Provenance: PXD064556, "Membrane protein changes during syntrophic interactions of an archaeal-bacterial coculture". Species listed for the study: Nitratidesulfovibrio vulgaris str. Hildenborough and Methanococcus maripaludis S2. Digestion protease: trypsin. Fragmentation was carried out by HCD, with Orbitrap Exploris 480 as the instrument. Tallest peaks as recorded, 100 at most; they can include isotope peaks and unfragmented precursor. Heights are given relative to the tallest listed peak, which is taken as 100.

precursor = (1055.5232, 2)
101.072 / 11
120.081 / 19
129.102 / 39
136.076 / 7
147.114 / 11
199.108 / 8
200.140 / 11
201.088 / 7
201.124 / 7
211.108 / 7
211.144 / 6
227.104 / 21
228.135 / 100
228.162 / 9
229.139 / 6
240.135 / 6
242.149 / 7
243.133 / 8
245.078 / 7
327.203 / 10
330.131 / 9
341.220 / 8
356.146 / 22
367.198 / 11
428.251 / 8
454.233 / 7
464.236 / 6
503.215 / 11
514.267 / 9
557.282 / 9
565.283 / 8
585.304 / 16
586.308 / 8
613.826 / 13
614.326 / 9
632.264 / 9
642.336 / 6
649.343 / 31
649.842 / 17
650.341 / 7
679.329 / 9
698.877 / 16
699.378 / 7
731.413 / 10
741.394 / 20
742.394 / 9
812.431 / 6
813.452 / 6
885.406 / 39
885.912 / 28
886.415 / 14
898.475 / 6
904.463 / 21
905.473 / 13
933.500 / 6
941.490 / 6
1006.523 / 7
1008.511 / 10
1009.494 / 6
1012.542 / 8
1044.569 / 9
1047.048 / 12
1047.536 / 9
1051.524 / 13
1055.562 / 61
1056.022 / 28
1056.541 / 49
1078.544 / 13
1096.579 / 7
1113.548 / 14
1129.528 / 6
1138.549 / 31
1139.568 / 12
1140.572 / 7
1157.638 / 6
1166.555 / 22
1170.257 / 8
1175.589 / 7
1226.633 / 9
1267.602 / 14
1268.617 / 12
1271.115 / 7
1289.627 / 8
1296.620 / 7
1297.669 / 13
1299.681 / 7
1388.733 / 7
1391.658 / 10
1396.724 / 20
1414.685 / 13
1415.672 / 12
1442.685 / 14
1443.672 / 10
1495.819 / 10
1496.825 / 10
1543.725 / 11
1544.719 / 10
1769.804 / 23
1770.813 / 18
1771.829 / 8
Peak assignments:
120.081,imm. F
129.102,y1-H2O
136.076,imm. Y
147.114,y1
200.140,a2
211.108,b2-NH3
228.135,b2
229.139,b2 13C
341.220,b3
356.146,internal PEE
367.198,y3
454.233,internal NIPE
503.215,internal PEEF
514.267,y4
585.304,y5
586.308,y5 13C
679.329,b6-NH3
741.394,y7
742.394,y7 13C
885.406,y15 2+
885.912,y15 2+ 13C
886.415,y15 2+ 13C2
904.463,y8
905.473,y8 13C
1051.524,y9
1138.549,y10
1267.602,y11
1414.685,y12
1543.725,y13
1544.719,y13 13C
1769.804,y15
1770.813,y15 13C
1771.829,y15 13C2
First choice: LNIPEEFESFYGVAFGYK [90%]
Elemental formula: C102H140N20O29; Calculated monoisotopic mass: 2109.0095 Da; Mass error: +10.6 ppm; Explained intensity: 44%; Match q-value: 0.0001; Species: Methanococcus maripaludis; Precursor neutral mass: 2109.032 Da